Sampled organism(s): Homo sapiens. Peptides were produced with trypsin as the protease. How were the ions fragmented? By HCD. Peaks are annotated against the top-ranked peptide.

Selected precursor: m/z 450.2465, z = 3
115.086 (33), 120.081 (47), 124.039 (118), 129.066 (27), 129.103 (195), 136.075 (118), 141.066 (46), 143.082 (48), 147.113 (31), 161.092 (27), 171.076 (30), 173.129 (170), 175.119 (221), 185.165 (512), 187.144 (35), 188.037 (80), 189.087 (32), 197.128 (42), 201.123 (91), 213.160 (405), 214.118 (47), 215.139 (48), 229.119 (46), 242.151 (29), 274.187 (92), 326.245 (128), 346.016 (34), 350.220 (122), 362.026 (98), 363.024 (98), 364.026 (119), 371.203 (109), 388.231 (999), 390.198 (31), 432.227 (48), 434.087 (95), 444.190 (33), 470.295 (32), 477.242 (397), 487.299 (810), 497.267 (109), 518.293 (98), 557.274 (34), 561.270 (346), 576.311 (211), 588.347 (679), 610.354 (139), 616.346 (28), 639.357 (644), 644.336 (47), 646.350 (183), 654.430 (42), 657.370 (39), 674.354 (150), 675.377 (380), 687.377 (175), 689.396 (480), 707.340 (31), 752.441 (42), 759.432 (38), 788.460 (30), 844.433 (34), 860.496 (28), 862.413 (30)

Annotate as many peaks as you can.
ion	m/z
y1 +R	175.119
y2 +V	274.187
y3 +N	388.231
y4 +V	487.299
y5 +T	588.347
y6 +S	675.377
y7 +L	788.460
y11^2	646.350
b4	432.227
b5 +E	561.270
b6 +L	674.354
y3-17	371.203
y6-18	657.370
b2-64	141.066
b6-64	610.354
internal-ST-28	161.092
internal-ST-18	171.076
internal-LS-28	173.129
internal-ST	189.087
internal-LS	201.123
internal-VN	214.118
internal-VE	229.119
internal-KVEL	470.295

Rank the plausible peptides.
GM[Oxidation]KVELSTVNVR
Confidence: high, 99%
Next best: nothing close